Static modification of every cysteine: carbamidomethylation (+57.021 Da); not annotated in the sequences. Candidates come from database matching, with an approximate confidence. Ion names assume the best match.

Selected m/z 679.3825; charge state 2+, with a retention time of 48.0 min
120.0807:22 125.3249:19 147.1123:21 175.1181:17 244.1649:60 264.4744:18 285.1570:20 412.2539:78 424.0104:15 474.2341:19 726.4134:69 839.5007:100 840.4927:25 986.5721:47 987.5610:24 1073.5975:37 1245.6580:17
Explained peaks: 147.11 y(1), 244.16 y(2), 412.25 y(4), 726.41 y(7), 839.50 y(8), 986.57 y(9), 1073.60 y(10), 285.16 b(3), 120.08 immonium F
Top candidate: LGNSFLSNLPAPK [probable]
PTMs: none | Chemical formula: C62H100N16O18 | Monoisotopic mass: 1356.7402 Da | Precursor error: +7.6 ppm | Share of listed intensity explained: 74% | Cleavages seen: 7 of 12 | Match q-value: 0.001 | Residues whose order the peaks leave open: L1-N3, S7-L9, P10-A11

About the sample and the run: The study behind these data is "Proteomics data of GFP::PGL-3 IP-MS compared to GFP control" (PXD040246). Biological source: Caenorhabditis elegans. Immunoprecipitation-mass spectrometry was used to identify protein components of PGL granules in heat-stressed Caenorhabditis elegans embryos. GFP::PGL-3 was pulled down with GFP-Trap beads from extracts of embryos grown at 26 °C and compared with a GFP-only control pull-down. Embryo extracts incubated with GFP-Trap beads, washed, boiled in SDS buffer, SDS-PAGE and in-gel digestion; nanoLC (C18, 73-min gradient) on Orbitrap Exploris 480 with FAIMS Pro (CV -45/-65), DDA, label-free quantification. Recorded for this sample: material: embryos; treatment: heat stress (26 °C); extract: GFP-Trap immunoprecipitation. Protease: trypsin. Setup: Orbitrap Exploris 480, HCD.